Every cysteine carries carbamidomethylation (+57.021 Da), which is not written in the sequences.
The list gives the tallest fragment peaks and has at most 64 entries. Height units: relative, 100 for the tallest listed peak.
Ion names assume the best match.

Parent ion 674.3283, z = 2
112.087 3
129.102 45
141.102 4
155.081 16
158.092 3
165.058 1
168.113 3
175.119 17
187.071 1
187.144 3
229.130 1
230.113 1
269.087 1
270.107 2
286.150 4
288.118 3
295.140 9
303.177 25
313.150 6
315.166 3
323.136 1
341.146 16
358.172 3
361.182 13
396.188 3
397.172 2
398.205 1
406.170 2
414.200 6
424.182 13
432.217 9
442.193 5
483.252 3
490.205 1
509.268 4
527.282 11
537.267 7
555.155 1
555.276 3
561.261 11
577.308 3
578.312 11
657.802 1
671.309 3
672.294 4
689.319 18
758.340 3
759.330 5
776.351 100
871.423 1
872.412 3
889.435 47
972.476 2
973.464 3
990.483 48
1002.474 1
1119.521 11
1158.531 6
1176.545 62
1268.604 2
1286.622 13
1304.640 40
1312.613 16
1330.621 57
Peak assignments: 175.119 -> y1 +R, 303.177 -> y2 +Q, 432.217 -> y3 +E, 561.261 -> y4 +E, 689.319 -> y5 +Q, 776.351 -> y6 +S, 889.435 -> y7 +L, 990.483 -> y8 +T, 1119.521 -> y9 +E, 1176.545 -> y10 +G, 229.130 -> b2 +[+43.0058]-KG, 358.172 -> b3 +E, 158.092 -> y1-NH3, 286.150 -> y2-NH3, 671.309 -> y5-H2O, 672.294 -> y5-NH3, 758.340 -> y6-H2O, 759.330 -> y6-NH3, 871.423 -> y7-H2O, 872.412 -> y7-NH3, 972.476 -> y8-H2O, 973.464 -> y8-NH3, 1158.531 -> y10-H2O, 341.146 -> b3-NH3, 442.193 -> b4-NH3, 555.276 -> b5-NH3, 187.071 -> internal GE, 270.107 -> internal GET-H2O, 288.118 -> internal GET, 112.087 -> imm. R-NH3
Possible identities:
#1 [+43.0058]-KGETLSQEEQR | 0.80
#2 K[+43.0058]GETLSQEEQR | 0.05
The doubt is over which residue is modified.
Protein match: Choline/ethanolamine kinase (CHKB, Q9Y259); Organism: Homo sapiens; Measured neutral mass: 1346.642 Da

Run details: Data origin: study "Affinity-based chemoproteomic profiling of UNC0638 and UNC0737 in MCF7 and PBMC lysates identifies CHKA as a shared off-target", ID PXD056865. Source species: Homo sapiens. Recorded for this sample: strain: peripheral blood mononuclear cells; material: whole cell lysate; extract: affinity pull-down on immobilised UNC0965 (biotinylated UNC0638). Protein digestion was performed with trypsin. MS/MS acquired on Q Exactive. Multiply charged fragments may be listed at their singly charged m/z, since the data were charge-deconvoluted.